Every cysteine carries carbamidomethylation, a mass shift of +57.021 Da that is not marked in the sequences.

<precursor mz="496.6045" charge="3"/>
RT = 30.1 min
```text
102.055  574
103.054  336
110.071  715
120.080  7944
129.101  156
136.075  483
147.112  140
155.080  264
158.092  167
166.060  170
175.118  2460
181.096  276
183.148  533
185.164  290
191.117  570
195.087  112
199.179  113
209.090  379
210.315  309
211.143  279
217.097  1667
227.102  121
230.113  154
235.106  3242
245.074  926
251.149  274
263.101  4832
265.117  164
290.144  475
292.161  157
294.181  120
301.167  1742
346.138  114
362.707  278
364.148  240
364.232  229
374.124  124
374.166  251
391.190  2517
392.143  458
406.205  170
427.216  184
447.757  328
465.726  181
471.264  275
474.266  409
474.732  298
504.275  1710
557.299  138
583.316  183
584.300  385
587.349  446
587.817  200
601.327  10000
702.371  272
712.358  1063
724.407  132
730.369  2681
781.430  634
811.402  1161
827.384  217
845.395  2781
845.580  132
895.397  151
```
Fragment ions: y1 +R (175.118); y4 +AQP (471.264); y7 +PQD (811.402); y7++ (406.205); y8++ +H (474.732); y10++ +LI (587.817); y1-NH3 (158.092); y8-H2O++ (465.726); a1 (102.055); imm(H) (110.071)
Top hit: EAILIHPQDAQPR [probable, 90%]
Elemental formula: C65H106N20O20
Error: +1.6 ppm
Share of listed intensity explained: 11%

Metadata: Cleaved with trypsin. The instrument was Q Exactive HF-X.